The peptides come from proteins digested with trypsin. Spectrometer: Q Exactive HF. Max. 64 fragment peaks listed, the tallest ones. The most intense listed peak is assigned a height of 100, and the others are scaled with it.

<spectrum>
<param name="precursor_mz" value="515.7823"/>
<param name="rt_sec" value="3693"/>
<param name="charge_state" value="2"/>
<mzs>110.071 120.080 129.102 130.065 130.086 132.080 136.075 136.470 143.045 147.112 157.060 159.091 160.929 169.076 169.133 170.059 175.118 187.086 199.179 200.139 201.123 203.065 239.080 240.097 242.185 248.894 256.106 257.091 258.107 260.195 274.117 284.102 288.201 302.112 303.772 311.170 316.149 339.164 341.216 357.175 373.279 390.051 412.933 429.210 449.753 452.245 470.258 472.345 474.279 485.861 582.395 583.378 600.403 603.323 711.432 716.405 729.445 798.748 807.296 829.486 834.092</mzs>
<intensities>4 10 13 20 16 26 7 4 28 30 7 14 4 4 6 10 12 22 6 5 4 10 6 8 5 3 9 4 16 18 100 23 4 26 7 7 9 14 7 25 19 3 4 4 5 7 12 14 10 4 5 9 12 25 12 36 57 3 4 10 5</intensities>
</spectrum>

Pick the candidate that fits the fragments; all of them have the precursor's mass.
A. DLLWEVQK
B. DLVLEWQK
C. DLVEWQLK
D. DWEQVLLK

Answer: D, DWEQVLLK.

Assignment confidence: near certain
Assignments: a2 at 274.117, y6 at 729.445, y1 at 147.112, b2 at 302.112, internal EQV at 357.175, b2-H2O at 284.102, y3 at 373.279, y2 at 260.195, internal EQ at 258.107, y1-NH3 at 130.086, immonium W at 159.091, y4 at 472.345, internal EQV-H2O at 339.164, y1-H2O at 129.102, y6-H2O at 711.432, y5 at 600.403, internal EQVL at 470.258, y5-NH3 at 583.378, internal EQ-H2O at 240.097, internal QVL at 341.216, y7-NH3 2+ at 449.753, y2-H2O at 242.185
Probably mixed in: SDIIEWLR/2 at m/z 516.28, with y1 at 175.118, b2 at 203.065, y2 at 288.201, b3 at 316.149, y3 at 474.279, y4 at 603.323, y5 at 716.405, y6 at 829.486